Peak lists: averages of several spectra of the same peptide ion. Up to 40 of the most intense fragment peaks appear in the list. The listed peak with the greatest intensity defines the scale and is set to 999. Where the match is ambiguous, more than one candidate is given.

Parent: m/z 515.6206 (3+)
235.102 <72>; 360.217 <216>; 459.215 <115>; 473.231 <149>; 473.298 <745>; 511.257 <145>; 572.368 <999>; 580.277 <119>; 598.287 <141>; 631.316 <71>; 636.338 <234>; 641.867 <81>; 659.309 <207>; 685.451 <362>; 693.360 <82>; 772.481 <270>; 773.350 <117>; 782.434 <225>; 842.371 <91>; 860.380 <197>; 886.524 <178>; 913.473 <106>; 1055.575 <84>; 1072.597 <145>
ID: FDPLWNSLVLGGVK, probability 0.99
Theoretical neutral mass: 1543.8399 Da
Matched intensity: 83%
Bond coverage: 8 of 13
Order not shown by the fragments: F1-D2, P3-L4, G11-K14
Ion assignments: 360.217 [y4]; 473.298 [y5]; 572.368 [y6]; 685.451 [y7]; 772.481 [y8]; 886.524 [y9]; 1072.597 [y10]; 641.867 [y12^2+]; 473.231 [b4]; 659.309 [b5]; 773.350 [b6]; 860.380 [b7]; 1055.575 [y10-NH3]; 842.371 [b7-H2O]; 235.102 [a2]; 631.316 [a5]; 511.257 [internal PLWN]; 598.287 [internal PLWNS]

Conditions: The sample was prepared from Zea mays. Acquired with CID fragmentation.